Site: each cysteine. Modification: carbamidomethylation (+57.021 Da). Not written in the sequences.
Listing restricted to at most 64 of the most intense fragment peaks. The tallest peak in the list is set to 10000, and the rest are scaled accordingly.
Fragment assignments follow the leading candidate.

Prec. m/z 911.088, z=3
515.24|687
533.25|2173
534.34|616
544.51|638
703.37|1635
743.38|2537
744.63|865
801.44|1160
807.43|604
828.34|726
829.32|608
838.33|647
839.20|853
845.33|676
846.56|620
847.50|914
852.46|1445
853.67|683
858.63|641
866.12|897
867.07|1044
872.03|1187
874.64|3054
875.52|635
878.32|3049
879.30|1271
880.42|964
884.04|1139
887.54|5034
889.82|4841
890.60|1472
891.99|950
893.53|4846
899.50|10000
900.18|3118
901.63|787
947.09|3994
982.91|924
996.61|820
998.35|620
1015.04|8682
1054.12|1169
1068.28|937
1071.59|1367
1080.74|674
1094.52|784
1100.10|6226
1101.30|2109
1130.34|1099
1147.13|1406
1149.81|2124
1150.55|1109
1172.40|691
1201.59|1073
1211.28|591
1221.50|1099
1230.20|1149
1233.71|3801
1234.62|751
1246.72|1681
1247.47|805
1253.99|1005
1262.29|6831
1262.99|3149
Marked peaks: y9 = 852.46; y15^2 = 743.38; y17^2 = 858.63; y20^2 = 1015.04; y21^2 = 1071.59; y22^2 = 1100.10; y23^2 = 1149.81; y25^2 = 1233.71; y26^2 = 1262.29; b6 = 533.25; b8 = 703.37; b13 = 1246.72; b22^2 = 1094.52; b23^2 = 1130.34; y12-17 = 1150.55; b6-18 = 515.24; b10 or y27^3 = 887.54; b6 isotope = 534.34
Rank 1: AHGPAVGLPSEDDM[+15.9949]GNSEVGHNALGAGR
Probability correct: 99%
Mods: oxidation on M14
Molecular formula: C111H175N37O42S
Share of listed intensity explained: 40%
Cleavages seen: 11 of 27
Species: Ceratopteris richardii
Precursor neutral mass: 2730.242 Da
Stretches of unproven order: A1-H2, P4-A5, P9-E11, M14-V19, G20-N22, L24-R28

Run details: Material from Ceratopteris richardii was analysed. Sample conditions: run type: fraction series; material: frond extract; extract: native extract, size exclusion chromatography. Protease for the digest: trypsin. These spectra were measured on Orbitrap Fusion. Fragment masses are of low resolution, good to about 0.5 m/z.